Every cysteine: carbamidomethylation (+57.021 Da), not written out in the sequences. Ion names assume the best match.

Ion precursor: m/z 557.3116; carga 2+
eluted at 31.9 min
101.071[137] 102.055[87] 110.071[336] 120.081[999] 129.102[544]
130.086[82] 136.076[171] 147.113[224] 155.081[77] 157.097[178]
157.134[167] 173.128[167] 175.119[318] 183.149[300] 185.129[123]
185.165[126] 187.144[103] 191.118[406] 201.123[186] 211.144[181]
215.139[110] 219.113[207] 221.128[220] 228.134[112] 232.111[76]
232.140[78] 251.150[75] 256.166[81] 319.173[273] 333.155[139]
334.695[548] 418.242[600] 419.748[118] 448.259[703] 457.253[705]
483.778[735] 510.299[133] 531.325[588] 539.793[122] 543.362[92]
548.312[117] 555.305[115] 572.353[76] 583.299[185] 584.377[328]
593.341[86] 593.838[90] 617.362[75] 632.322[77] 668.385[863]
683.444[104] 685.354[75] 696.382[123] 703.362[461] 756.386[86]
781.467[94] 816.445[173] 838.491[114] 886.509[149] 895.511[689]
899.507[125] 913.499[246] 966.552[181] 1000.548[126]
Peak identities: 110.071 H immonium; 120.081 F immonium; 175.119 y1; 191.118 a2; 219.113 b2; 228.134 int GGL; 232.140 y2; 251.150 int LH; 319.173 y3; 333.155 b4; 334.695 y6++; 418.242 y4; 419.748 y8++; 448.259 y9++; 483.778 y10++; 531.325 y5; 548.312 precursor-H2O++; 555.305 a6; 583.299 b6; 668.385 y6; 696.382 b7; 781.467 y7; 838.491 y8; 895.511 y9; 966.552 y10
Candidate: FAGGLHLVSGR, probability 95% or FAGGLHIVSGR, probability 5%
Chemical formula: C50H80N16O13 | Calculated monoisotopic mass: 1112.6091 Da | Error: -0.4 ppm | Matched intensity: 57% | Bonds covered: 10 of 10 | Measured neutral mass: 1112.609 Da

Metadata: The peptides come from proteins digested with trypsin. Run on Orbitrap Exploris 480, fragmented with HCD.